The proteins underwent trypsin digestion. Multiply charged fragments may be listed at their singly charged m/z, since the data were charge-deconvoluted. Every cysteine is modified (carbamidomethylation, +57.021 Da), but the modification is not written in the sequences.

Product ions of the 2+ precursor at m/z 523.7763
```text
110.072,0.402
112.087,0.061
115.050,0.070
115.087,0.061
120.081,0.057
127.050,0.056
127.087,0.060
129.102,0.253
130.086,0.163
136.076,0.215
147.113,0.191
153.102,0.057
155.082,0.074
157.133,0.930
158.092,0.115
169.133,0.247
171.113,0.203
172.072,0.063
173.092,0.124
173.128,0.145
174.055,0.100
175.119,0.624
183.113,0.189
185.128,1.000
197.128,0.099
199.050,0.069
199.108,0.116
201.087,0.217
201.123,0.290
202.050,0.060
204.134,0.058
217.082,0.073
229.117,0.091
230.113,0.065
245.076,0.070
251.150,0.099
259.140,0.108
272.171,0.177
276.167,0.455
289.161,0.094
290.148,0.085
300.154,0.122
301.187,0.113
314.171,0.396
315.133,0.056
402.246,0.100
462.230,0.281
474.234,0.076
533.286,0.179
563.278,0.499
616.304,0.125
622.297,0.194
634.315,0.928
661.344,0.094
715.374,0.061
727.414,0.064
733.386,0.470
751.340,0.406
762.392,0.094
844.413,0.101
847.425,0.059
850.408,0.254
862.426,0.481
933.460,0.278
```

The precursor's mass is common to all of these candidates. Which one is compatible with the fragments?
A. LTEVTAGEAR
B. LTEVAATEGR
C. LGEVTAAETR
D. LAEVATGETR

D

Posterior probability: 99%
Peak identities:
185.128: b2
157.133: a2
634.315: y6
175.119: y1
563.278: y5
862.426: y8
733.386: y7
276.167: y2
314.171: b3
201.123: internal EV-CO
462.230: y4
933.460: y9
201.087: internal AE
171.113: internal VA
616.304: y6-H2O
173.092: internal AT
300.154: internal AEV
158.092: y1-NH3
259.140: y2-NH3
844.413: y8-H2O
229.117: internal EV
155.082: internal AT-H2O
230.113: internal ATG
715.374: y7-H2O
112.087: R-NH3 immonium